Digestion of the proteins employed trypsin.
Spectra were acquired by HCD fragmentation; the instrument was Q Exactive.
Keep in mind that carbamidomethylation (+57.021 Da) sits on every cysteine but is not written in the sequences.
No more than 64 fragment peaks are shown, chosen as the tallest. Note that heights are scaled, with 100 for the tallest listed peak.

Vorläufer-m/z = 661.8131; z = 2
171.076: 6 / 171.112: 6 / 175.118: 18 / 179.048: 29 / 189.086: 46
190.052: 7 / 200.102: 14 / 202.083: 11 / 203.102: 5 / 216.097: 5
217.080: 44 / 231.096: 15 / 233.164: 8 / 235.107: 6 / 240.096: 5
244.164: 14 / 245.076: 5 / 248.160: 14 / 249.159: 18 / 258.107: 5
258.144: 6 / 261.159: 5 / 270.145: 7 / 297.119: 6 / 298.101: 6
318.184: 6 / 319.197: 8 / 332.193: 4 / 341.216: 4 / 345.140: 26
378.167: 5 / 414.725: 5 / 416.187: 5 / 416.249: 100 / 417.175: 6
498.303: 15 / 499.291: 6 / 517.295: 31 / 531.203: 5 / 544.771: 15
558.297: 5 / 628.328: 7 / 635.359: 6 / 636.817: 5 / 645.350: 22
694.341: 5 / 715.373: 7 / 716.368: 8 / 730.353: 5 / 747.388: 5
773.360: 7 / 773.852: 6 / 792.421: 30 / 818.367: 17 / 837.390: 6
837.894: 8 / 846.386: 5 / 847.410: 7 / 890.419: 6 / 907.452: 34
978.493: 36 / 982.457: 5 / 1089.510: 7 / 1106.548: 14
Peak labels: y4 416.249 | a2 189.086 | b2 217.080 | y9 978.493 | y8 907.452 | y5 517.295 | y7 792.421 | b3 345.140 | y6 645.350 | y10-H2O 2+ 544.771 | internal-QA 200.102 | y2 248.160 | y10 1106.548 | y3 319.197 | y6-NH3 628.328 | y10-NH3 1089.510 | internal-TPA 270.145 | y8-NH3 890.419 | y5-H2O 499.291 | internal-EQ 258.107 | b5 531.203 | internal-EQ-H2O 240.096
Candidates:
1) SEQADFQTPATK: 0.99
Bonds covered: 9 of 11
Observed mass: 1321.612 Da
Order not fixed by the main ion series: S1-E2, T11-K12